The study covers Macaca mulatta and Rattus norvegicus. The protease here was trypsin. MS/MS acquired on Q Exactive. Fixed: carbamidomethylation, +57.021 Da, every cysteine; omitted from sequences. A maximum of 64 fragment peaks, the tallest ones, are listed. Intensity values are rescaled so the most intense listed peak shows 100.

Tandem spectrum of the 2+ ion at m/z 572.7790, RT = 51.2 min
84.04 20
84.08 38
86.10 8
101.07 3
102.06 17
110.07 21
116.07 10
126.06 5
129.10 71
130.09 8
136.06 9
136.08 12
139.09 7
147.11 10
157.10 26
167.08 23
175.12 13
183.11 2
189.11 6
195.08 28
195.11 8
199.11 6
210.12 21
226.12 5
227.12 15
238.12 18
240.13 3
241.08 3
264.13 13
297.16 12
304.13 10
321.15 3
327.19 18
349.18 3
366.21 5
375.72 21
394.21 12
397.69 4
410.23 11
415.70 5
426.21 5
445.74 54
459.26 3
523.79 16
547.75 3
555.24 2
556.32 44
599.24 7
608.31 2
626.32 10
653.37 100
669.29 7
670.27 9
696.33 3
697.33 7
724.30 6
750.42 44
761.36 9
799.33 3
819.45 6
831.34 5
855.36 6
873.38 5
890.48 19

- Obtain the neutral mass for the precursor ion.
  (m/z − 1.00728) × 2 = 1143.543 Da.

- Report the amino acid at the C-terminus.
  Arginine [R].

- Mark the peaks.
  - 129.10: a2
- 139.09: b2-H2O
- 157.10: b2
- 175.12: y1
- 195.11: internal-PP
- 210.12: b3-H2O
- 297.16: b4-H3PO4
- 327.19: y7^2
- 349.18: internal-PPPG
- 375.72: y8^2
- 394.21: b5-H3PO4
- 410.23: y9-H3PO4^2
- 445.74: y10-H3PO4^2
- 459.26: y5
- 523.79: precursor-H3PO4^2
- 556.32: y6
- 653.37: y7
- 750.42: y8
- 819.45: y9-H3PO4
- 890.48: y10-H3PO4

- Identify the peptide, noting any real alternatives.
  GVAS[+79.9663]PPPGGAVR
Conf.: very strong, 99%
Close rivals: -